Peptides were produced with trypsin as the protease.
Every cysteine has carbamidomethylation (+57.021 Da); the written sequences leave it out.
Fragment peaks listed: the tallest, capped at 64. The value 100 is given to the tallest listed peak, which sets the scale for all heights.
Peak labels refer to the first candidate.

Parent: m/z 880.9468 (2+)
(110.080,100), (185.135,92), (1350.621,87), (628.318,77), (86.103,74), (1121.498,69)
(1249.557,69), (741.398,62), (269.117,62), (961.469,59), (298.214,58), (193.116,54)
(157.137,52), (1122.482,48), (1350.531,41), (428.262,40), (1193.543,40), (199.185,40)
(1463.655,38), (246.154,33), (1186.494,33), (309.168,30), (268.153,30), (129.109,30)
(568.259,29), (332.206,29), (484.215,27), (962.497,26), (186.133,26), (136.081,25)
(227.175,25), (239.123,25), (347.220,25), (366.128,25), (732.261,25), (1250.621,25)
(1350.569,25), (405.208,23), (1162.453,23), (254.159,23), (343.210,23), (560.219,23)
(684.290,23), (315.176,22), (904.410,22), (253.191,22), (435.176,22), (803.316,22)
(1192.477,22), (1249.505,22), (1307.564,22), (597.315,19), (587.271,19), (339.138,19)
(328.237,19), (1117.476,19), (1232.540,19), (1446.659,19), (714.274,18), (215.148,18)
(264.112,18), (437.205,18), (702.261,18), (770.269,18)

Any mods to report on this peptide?
The answer is no.

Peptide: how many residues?
Number of residues: 17.

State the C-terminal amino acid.
R (arginine).

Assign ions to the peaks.
129.109  imm R
157.137  a2
185.135  b2
246.154  y2
298.214  b3
628.318  y6
741.398  y7
961.469  y9
1121.498  y10
1232.540  y12-NH3
1249.557  y12
1350.621  y13
1446.659  y14-NH3
1463.655  y14

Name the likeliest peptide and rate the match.
* ALLLTGACGYIGSHTAR	confident, 99%